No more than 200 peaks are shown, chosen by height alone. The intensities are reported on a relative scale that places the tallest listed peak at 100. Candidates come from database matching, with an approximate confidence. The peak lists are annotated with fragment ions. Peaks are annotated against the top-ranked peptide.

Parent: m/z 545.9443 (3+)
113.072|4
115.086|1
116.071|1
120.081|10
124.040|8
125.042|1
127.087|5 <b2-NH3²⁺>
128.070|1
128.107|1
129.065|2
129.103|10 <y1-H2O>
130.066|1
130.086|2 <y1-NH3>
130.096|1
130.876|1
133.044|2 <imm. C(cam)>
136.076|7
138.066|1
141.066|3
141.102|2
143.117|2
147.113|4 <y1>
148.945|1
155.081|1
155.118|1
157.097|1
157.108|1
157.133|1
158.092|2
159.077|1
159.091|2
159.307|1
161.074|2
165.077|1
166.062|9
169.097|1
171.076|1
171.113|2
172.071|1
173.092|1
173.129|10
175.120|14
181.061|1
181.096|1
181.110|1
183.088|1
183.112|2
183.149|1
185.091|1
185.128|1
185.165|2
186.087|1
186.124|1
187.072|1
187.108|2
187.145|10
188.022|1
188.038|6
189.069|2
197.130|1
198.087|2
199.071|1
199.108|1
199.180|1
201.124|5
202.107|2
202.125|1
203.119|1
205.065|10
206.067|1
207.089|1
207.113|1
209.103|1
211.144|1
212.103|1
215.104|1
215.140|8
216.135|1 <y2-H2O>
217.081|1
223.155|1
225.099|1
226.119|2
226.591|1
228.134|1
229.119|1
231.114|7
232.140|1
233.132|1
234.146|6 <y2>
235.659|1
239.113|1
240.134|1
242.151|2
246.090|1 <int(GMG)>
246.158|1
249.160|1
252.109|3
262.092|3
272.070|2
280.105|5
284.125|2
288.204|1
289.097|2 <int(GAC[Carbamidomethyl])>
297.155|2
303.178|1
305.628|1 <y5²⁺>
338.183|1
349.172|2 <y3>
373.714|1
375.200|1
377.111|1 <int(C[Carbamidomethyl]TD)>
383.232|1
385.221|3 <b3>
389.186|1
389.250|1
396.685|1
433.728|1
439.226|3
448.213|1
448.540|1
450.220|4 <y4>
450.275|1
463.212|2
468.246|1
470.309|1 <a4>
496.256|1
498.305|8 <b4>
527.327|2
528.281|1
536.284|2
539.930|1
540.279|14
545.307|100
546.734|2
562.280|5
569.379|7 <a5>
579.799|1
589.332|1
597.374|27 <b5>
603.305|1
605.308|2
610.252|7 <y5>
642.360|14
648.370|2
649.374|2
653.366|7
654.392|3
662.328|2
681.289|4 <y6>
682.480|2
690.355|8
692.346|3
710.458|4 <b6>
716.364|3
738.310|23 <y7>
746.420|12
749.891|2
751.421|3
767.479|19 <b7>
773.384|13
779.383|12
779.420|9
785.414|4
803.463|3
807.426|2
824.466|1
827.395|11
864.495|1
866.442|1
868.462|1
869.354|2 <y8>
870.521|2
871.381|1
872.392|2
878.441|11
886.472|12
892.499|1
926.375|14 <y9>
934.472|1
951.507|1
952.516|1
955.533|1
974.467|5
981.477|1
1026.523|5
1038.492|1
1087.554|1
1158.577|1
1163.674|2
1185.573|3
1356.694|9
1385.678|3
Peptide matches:
1. LRDIVIGMGAC[Carbamidomethyl]TDSK, confident, 99%
PTMs: carbamidomethylation on C11; Calculated monoisotopic mass: 1634.8120 Da; Bonds covered: 12 of 14; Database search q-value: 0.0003; Protein: Purine nucleoside phosphorylase DeoD-type (deoD, A0A144DXX3); Organism: Enterobacter cloacae; Measured neutral mass: 1634.811 Da

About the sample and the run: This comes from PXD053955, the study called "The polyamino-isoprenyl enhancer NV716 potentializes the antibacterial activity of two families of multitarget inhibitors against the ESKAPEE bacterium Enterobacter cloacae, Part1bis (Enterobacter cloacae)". This one is from Enterobacter cloacae. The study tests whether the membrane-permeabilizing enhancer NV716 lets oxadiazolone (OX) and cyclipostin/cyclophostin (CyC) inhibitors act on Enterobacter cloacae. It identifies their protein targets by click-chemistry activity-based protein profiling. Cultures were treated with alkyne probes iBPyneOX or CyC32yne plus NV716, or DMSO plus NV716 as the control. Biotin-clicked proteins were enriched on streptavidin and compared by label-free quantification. Conditions of this sample: strain: ATCC 23355; material: cell lysate; extract: streptavidin enrichment of click-labelled proteins. The peptides come from proteins digested with trypsin. Note that the instrument was Q Exactive Plus. Processing: isotope clusters collapsed and converted to charge 1; other peaks left as measured.